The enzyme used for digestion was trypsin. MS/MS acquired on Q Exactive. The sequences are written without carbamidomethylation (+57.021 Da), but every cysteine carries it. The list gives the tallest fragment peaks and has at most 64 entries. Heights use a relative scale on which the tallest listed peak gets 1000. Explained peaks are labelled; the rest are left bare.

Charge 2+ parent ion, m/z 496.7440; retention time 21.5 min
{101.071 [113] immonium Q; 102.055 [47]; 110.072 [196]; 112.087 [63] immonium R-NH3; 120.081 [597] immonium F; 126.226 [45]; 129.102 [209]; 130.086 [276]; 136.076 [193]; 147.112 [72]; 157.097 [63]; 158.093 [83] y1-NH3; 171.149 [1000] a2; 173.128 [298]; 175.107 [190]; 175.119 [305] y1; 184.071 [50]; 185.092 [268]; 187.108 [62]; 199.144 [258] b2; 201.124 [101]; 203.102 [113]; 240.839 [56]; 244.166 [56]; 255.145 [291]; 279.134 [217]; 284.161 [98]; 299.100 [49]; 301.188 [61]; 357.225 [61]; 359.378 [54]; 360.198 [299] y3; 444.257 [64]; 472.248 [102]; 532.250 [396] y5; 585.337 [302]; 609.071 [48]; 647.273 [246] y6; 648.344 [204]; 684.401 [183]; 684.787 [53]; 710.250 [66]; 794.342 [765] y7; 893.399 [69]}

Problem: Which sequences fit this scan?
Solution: VVFDGDGQR (0.99)